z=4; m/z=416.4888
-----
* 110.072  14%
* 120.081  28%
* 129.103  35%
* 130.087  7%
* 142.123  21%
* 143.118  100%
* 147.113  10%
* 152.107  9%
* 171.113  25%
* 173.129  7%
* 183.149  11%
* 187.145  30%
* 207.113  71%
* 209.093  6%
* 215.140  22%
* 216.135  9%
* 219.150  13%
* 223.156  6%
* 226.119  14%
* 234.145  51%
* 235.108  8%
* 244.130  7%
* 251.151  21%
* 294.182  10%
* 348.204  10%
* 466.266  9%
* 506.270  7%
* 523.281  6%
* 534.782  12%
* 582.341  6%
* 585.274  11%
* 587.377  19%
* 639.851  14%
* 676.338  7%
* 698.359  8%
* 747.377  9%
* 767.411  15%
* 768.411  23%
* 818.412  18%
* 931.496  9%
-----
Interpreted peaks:
147.113  y1+
234.145  y2+
207.113  y5+++
676.338  y6+
226.119  y6+++
747.377  y7+
818.412  y8+
931.496  y9+
534.782  y10++
639.851  y12++
171.113  b2+
129.103  y1-H2O+
130.087  y1-NH3+
216.135  y2-H2O+
143.118  a2+
187.145  int LT-CO
215.140  int LT
223.156  int LH-CO
251.151  int LH
348.204  int PLH
110.072  H immonium
Proposed peptide: GLLTPLHLAAGNRDSK
Est. probability: 99%
Not ruled out: nothing close
PTMs: none
Calculated mass: 1661.9213 Da
Mass error: +2.9 ppm
Backbone bonds with an ion: 10 of 15
Protein: Ankyrin repeat domain-containing protein 49 (ANKRD49, Q8WVL7)
Precursor neutral mass: 1661.926 Da
Stretches of unproven order: G1-L2, L3-T4, P5-L6, N12-D14

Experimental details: Sample species: Homo sapiens. The protease used was trypsin. Peptide fragmentation: HCD.